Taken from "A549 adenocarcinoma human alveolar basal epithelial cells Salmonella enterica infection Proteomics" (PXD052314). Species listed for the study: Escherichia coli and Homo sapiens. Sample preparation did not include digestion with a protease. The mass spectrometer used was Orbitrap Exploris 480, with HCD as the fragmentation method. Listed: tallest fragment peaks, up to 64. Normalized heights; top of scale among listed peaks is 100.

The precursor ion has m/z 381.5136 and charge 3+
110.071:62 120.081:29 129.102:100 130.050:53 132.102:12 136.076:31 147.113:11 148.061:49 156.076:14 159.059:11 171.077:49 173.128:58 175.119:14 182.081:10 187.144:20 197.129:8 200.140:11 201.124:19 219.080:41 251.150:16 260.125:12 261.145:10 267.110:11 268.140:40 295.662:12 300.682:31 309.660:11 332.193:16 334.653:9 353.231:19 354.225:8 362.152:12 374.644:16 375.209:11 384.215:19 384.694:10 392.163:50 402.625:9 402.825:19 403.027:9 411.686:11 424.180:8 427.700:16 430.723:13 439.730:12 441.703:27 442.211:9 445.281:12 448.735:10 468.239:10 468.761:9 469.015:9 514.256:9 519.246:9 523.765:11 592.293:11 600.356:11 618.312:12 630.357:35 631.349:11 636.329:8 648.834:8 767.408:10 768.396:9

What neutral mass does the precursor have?
The value is 1141.519 Da, the product of (m/z − 1.00728) and 3.

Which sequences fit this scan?
DMEHNRVLE [99%]

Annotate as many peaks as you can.
ion	m/z
immonium H	110.071
y(1)-H2O	130.050
y(1)	148.061
a(2)	219.080
y(2)	261.145
y(6)-H2O 2+	375.209
y(6) 2+	384.215
b(6) 2+	392.163
y(7)-H2O 2+	439.730
b(7) 2+	441.703
y(7) 2+	448.735
y(8) 2+	514.256
y(5)	630.357
y(6)	767.408

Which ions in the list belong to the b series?
b6 and b7.